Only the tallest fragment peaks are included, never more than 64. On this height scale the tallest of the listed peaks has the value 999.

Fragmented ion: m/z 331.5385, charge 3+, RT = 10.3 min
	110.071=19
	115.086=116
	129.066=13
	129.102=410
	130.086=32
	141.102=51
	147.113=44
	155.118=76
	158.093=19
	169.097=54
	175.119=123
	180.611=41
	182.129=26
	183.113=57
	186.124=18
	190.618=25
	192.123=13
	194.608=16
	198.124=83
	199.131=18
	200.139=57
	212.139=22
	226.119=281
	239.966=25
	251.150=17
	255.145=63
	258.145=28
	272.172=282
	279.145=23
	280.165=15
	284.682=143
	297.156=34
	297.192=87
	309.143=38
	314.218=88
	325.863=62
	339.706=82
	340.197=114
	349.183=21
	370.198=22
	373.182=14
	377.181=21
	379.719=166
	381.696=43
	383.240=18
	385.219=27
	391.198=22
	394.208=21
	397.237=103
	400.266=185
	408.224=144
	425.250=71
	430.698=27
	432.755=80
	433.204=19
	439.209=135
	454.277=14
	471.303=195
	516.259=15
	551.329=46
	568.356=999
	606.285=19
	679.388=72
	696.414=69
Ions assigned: 175.119 y1+ +R, 272.172 y2+ +P, 400.266 y3+ +K, 471.303 y4+ +A, 568.356 y5+ +P, 284.682 y5++, 696.414 y6+ +Q, 397.237 y7++ +P, 432.755 y8++ +A, 200.139 b2+ +KA, 297.192 b3+ +P, 425.250 b4+ +Q, 158.093 y1-NH3+, 255.145 y2-NH3+, 383.240 y3-NH3+, 192.123 y3-NH3++, 454.277 y4-NH3+, 551.329 y5-NH3+, 679.388 y6-NH3+, 340.197 y6-NH3++, 182.129 b2-H2O+, 183.113 b2-NH3+, 280.165 b3-NH3+, 408.224 b4-NH3+, 325.863 precursor-NH3+++, 141.102 AP-CO internal, 169.097 AP internal, 198.124 PQ-CO internal, 226.119 PQ internal, 297.156 APQ internal, 394.208 APQP internal
Best candidate: KAPQPAKPR
Conf.: confident, 99%
PTMs: none
Chemical formula: C44H77N15O11
Mass error: +1.0 ppm
Protein match: Protein deacetylase HDAC6 (HDAC6, Q9UBN7)
Residues: 854-862
Protein's organism: Homo sapiens
Measured neutral mass: 991.594 Da

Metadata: The sample derives from Homo sapiens. Experimental condition: clinical group: histologically normal; time: adult; material: ovary; extract: SDS-PAGE gel protein fractionation; method: gel fractionation, LTQ Orbitrap Elite; fraction: 06. The sample was digested using trypsin. Which fragmentation method? HCD.